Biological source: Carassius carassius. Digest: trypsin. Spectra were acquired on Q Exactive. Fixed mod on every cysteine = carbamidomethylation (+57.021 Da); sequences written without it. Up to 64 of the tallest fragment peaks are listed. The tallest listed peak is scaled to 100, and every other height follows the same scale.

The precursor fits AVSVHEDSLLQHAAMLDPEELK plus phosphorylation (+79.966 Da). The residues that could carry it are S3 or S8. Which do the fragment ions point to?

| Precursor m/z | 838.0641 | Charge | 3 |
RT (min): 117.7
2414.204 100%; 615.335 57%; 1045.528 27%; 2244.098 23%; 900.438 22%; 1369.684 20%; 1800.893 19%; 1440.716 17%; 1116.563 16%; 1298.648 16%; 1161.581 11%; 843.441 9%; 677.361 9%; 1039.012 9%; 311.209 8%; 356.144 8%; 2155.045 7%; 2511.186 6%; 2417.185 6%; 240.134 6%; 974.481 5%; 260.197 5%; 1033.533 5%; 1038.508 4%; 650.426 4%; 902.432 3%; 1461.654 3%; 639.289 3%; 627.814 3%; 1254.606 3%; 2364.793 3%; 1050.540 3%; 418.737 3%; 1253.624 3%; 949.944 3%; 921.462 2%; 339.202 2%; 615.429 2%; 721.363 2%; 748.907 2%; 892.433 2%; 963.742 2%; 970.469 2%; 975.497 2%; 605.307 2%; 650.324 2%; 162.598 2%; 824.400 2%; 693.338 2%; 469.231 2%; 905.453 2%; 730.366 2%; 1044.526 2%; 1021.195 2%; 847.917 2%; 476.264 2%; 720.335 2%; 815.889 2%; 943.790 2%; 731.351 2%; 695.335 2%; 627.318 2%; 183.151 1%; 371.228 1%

Take y16^2+ at 905.453 and y18^2+ at 1038.508: this evidence fits S3 and not S8. The site is S3, and the peptide is written AVS[+79.9663]VHEDSLLQHAAMLDPEELK.

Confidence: 99%
Peak identities:
| m/z | ion |
|---|---|
| 240.134 | b3-H3PO4 |
| 260.197 | y2 |
| 339.202 | b4-H3PO4 |
| 356.144 | internal-PEE |
| 371.228 | y3-H2O |
| 469.231 | internal-PEEL |
| 476.264 | b5-H3PO4 |
| 605.307 | b6-H3PO4 |
| 615.335 | y5 |
| 627.318 | y11^2+ |
| 720.335 | b7-H3PO4 |
| 730.366 | y6 |
| 843.441 | y7 |
| 900.438 | b17-H3PO4^2+ |
| 905.453 | y16^2+ |
| 974.481 | y8 |
| 1033.533 | b10-H3PO4 |
| 1038.508 | y18^2+ |
| 1039.012 | y18^2+ 13C |
| 1045.528 | y9 |
| 1116.563 | y10 |
| 1161.581 | b11-H3PO4 |
| 1253.624 | y11 |
| 1298.648 | b12-H3PO4 |
| 1369.684 | b13-H3PO4 |
| 1440.716 | b14-H3PO4 |
| 2155.045 | b20-H3PO4 |
| 2244.098 | y20-H3PO4 |